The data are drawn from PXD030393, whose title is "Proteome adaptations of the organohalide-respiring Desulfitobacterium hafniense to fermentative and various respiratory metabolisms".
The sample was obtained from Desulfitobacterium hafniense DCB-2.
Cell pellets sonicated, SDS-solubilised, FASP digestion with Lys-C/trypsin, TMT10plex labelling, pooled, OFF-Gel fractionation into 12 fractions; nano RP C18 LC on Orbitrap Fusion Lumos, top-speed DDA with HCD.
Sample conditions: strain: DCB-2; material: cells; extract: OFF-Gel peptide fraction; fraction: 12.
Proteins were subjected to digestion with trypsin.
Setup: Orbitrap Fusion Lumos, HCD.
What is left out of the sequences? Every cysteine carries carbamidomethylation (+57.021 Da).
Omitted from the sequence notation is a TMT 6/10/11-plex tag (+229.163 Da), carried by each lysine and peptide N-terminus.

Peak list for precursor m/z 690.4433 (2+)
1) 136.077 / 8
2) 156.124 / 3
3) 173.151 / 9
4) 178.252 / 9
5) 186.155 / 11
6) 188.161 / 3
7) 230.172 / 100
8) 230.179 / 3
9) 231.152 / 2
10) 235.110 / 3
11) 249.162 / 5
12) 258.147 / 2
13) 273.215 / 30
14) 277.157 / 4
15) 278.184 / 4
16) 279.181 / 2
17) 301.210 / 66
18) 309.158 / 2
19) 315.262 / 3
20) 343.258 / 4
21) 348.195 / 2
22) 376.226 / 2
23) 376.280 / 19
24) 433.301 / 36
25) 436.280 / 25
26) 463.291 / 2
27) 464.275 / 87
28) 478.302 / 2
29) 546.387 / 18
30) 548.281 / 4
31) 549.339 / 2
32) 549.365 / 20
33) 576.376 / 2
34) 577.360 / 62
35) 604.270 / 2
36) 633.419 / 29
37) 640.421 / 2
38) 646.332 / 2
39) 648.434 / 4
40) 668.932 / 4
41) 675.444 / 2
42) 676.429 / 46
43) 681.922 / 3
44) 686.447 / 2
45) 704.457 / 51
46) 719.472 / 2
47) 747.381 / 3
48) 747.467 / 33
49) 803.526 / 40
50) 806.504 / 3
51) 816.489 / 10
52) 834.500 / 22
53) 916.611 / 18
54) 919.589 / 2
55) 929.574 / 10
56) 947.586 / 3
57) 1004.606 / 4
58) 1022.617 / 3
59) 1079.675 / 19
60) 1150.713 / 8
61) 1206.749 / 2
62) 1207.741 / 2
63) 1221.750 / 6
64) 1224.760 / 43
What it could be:
  AYIVASLGK (99%)
PTMs: only the fixed ones
Theoretical neutral mass: 1378.8590 Da
Precursor mass error: +9.5 ppm
Intensity explained: 83%
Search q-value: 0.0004
Species: Desulfitobacterium hafniense
Order not fixed by the main ion series: none
Peak annotations: {"376.280": "y1", "433.301": "y2", "546.387": "y3", "633.419": "y4", "704.457": "y5", "803.526": "y6", "916.611": "y7", "1079.675": "y8", "301.210": "b1", "464.275": "b2", "577.360": "b3", "676.429": "b4", "747.467": "b5", "834.500": "b6", "947.586": "b7", "1004.606": "b8", "686.447": "y5-H2O", "816.489": "b6-H2O", "929.574": "b7-H2O", "273.215": "a1", "436.280": "a2", "549.365": "a3", "648.434": "a4", "719.472": "a5", "806.504": "a6", "919.589": "a7", "249.162": "internal YI-CO", "258.147": "internal VAS", "277.157": "internal YI", "376.226": "internal YIV", "136.077": "Y immonium", "230.172": "cleaved tag"}